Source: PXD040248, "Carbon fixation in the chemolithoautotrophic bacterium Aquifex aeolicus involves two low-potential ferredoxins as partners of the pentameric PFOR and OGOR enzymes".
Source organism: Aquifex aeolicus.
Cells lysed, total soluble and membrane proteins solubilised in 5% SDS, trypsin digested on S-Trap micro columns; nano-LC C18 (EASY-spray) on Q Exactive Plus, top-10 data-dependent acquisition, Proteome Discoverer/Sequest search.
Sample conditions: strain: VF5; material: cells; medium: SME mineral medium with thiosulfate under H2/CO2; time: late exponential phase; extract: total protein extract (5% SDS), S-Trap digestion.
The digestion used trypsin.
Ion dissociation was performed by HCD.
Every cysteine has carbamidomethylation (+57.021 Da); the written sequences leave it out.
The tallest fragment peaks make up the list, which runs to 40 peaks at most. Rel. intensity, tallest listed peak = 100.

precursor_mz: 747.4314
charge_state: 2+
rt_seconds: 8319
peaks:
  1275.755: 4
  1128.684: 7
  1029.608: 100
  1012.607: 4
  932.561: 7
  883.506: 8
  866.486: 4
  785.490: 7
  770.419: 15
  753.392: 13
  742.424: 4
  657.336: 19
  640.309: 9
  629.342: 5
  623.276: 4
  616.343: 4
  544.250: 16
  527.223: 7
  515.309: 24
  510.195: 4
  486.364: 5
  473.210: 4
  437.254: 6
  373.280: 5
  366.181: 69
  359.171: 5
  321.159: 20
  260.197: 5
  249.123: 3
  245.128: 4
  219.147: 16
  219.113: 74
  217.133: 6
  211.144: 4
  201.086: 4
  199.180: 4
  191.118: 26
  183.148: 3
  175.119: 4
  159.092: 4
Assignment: AFFVPFNNAILIK
Reliability: 99%
Chemical formula: C75H112N16O16 | Monoisotopic mass: 1492.8442 Da | Error: +2.7 ppm | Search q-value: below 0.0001 | Protein's organism: Aquifex aeolicus | Measured neutral mass: 1492.848 Da | Residues the ladder does not order: A1-F2, N7-A9, I12-K13
Explained peaks:
- 191.118: a(2)
- 217.133: internal-PF-CO
- 219.113: b(2)
- 245.128: internal-PF
- 260.197: y(2)
- 359.171: internal-PFN
- 366.181: b(3)
- 373.280: y(3)
- 486.364: y(4)
- 515.309: y(9)²⁺
- 544.250: internal-PFNNA
- 657.336: internal-PFNNAI
- 785.490: y(7)
- 932.561: y(8)
- 1029.608: y(9)
- 1128.684: y(10)
- 1275.755: y(11)